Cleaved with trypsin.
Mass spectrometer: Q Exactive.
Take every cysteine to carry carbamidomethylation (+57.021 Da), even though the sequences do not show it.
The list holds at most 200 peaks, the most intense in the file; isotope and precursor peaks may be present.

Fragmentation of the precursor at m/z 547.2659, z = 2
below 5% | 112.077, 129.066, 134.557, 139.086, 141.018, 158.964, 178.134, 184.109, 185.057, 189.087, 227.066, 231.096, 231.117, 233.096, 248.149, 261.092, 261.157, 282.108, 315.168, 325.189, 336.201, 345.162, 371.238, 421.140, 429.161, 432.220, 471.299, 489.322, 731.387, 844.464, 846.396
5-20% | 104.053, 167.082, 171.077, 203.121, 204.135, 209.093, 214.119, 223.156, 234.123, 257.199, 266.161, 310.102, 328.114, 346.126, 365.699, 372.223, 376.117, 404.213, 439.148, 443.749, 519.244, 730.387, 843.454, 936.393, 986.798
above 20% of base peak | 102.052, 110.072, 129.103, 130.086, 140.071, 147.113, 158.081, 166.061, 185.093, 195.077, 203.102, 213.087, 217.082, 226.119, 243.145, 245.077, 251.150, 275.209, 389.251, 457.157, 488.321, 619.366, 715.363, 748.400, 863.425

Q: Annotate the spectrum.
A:
m/z 104.053: imm M
m/z 129.103: y1-H2O
m/z 130.086: y1-NH3
m/z 147.113: y1
m/z 203.102: a2
m/z 213.087: b2-H2O
m/z 231.096: b2
m/z 257.199: y2-H2O
m/z 275.209: y2
m/z 328.114: b3-H2O
m/z 345.162: MVN internal
m/z 346.126: b3
m/z 365.699: y6-H2O^2
m/z 372.223: y3-NH3
m/z 376.117: DEM internal
m/z 389.251: y3
m/z 432.220: y7^2
m/z 457.157: b4-H2O
m/z 471.299: y4-NH3
m/z 488.321: y4
m/z 489.322: y4 iso1
m/z 619.366: y5
m/z 730.387: y6-H2O
m/z 731.387: y6-H2O iso1
m/z 748.400: y6
m/z 846.396: y7-NH3
m/z 863.425: y7

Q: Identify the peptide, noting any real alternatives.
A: ETDEMVNKK
Estimated probability: 0.99
Alternative assignments: none

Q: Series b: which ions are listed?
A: b2 and b3.

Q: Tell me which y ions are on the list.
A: y1, y2, y3, y4, y5, y6 and y7.

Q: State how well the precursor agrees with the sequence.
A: The error is +4.7 ppm relative to the theoretical m/z of 547.2633.

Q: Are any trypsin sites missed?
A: 1 altogether: after K8.